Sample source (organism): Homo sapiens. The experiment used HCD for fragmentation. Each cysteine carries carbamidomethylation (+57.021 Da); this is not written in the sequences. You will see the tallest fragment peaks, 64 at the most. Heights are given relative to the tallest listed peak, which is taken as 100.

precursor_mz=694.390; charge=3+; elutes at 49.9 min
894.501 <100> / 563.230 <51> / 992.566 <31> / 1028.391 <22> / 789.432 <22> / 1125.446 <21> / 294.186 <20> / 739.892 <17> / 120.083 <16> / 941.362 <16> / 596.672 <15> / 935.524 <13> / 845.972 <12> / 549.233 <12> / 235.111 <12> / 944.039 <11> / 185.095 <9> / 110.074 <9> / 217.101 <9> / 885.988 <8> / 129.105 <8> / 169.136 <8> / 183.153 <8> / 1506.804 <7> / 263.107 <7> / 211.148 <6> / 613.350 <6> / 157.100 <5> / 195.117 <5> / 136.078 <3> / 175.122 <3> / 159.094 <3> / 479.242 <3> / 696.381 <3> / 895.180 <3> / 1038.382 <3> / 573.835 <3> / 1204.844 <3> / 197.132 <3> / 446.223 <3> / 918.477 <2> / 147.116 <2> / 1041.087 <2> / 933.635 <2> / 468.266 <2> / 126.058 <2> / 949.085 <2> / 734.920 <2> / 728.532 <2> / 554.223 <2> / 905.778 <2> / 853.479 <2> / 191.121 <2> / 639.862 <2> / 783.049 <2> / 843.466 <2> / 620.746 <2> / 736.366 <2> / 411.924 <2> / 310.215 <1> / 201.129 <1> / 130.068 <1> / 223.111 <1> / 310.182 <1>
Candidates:
* PPVPLVSNWRPPQPINNR (confidence 99%)
Mods: none; Molecular formula: C95H149N29O24; Cleavages seen: 10 of 17; Source protein: Carbonic anhydrase 3 (CA3, P07451); Protein positions: 236-253; Order not shown by the fragments: N8-R10, P11-Q13, P14-N17
Fragment ions: {"y1 +R": 175.122, "y5": 613.350, "y8 +PPQ": 935.524, "y8^2": 468.266, "y11^2 +NWR": 696.381, "y12^2 +S": 739.892, "y13^2 +V": 789.432, "y14^2 +L": 845.972, "y15^2 +P": 894.501, "y15^3": 596.672, "y16^2 +V": 944.039, "y17^2 +P": 992.566, "b2 +PP": 195.117, "b3 +V": 294.186, "b10^2": 573.835, "b13^2 +PPQ": 734.920, "y15-NH3^2": 885.988, "p^2": 1041.087, "internal PV-CO": 169.136, "internal PL-CO": 183.153, "internal PV": 197.132, "internal PL": 211.148, "internal VPL": 310.215, "imm(W)": 159.094}